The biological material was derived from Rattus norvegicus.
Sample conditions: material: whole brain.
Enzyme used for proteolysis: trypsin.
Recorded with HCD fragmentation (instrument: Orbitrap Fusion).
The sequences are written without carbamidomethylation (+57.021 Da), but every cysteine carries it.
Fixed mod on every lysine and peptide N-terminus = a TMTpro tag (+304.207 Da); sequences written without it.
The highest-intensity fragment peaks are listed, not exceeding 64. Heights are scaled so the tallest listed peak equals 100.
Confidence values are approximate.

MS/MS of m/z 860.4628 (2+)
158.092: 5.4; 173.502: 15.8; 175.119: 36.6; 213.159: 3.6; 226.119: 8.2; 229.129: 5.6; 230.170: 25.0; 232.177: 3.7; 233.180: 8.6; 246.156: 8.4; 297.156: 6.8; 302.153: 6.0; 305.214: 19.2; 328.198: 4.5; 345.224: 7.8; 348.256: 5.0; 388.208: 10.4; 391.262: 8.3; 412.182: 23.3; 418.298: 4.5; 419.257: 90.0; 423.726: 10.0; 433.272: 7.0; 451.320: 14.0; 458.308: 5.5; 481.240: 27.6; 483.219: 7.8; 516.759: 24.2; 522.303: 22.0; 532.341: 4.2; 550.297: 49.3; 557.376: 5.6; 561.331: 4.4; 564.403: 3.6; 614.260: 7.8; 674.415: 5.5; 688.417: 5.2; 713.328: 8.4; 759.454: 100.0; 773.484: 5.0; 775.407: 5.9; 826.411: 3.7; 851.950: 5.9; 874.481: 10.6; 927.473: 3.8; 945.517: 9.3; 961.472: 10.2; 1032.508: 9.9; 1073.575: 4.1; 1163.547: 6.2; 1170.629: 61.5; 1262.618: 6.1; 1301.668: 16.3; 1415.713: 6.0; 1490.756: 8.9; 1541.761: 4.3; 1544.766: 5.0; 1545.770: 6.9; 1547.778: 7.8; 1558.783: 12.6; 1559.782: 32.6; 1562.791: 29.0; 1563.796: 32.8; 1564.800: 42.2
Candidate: NMPQADAMVLVAR, 99%
PTMs: only the fixed ones; Elemental formula: C67[13C]7H127N19[15N]2O21S2; Matched intensity: 60%; Bond coverage: 12 of 12; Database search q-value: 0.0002; Stretches of unproven order: none
Interpreted peaks: y1-NH3 at 158.092, y1 at 175.119, internal VL at 213.159, internal PQ at 226.119, y2-NH3 at 229.129, y2 at 246.156, internal PQA at 297.156, internal AMV at 302.153, intact tag at 305.214, y3-NH3 at 328.198, y3 at 345.224, a1 at 391.262, internal PQAD at 412.182, b1 at 419.257, y4 at 458.308, internal PQADA at 483.219, a2 at 522.303, b2 at 550.297, y5 at 557.376, internal PQADAM at 614.260, y6 at 688.417, y7 at 759.454, b4 at 775.407, parent-NH3++ at 851.950, y8 at 874.481, y9 at 945.517, b6 at 961.472, b7 at 1032.508, y10 at 1073.575, b8 at 1163.547, y11 at 1170.629, b9 at 1262.618, y12 at 1301.668